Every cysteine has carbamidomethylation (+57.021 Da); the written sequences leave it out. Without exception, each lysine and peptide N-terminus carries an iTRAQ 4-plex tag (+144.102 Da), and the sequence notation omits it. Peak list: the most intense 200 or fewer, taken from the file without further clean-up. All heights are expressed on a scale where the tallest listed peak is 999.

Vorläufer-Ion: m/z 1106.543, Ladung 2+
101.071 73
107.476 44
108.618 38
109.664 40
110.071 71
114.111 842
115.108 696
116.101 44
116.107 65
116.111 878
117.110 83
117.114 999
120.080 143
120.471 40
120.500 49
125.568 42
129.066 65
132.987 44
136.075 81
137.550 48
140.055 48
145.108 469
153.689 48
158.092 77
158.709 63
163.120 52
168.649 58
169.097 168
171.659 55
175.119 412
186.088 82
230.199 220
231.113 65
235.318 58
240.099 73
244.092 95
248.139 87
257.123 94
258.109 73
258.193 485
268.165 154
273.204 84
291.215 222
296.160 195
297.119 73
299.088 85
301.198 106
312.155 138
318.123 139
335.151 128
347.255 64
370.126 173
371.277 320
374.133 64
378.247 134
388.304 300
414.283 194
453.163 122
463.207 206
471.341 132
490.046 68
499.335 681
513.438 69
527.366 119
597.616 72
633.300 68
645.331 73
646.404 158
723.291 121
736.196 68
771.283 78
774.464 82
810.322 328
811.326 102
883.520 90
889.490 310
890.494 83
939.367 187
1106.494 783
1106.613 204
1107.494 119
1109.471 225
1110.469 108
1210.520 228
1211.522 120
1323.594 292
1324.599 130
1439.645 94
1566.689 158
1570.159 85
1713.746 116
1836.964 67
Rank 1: LLQFQDLTGIESMEQCR
Estimated confidence: confident, 99%
Mods: only the fixed ones
Theoretical neutral mass: 2211.0786 Da
Matched intensity: 64%
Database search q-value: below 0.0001
Peak labels: reporter (117.114) | reporter (116.111) | reporter (114.111) | reporter (115.108) | b(3) (499.335) | b(1) (258.193) | whole tag (145.108) | y(1) (175.119) | y(6) (810.322) | b(2) (371.277) | b(6) (889.490) | y(11) (1323.594) | y(10) (1210.520) | y(9) (1109.471) | a(1) (230.199) | y(3) (463.207) | y(7) (939.367) | y(13) (1566.689) | b(4) (646.404) | imm F (120.080) | y(2)-NH3 (318.123) | a(3) (471.341) | y(11) M+1 (1324.599) | y(2) (335.151) | y(5) (723.291) | y(10) M+1 (1211.522) | y(14) (1713.746) | y(9) M+1 (1110.469) | y(6) M+1 (811.326) | internal-QD (244.092) | b(6) M+1 (890.494) | reporter (117.110) | b(5) (774.464) | y(1)-NH3 (158.092) | internal-EQ (258.109) | internal-EQ-H2O (240.099) | imm Q (101.071) | reporter (116.107)

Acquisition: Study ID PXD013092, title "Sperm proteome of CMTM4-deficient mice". The sample under study is from Mus musculus. Conditions of this sample: material: sperm; itraq mix: Cmtm4 knockout and wild type. Proteins were digested with trypsin. The data come from Q Exactive.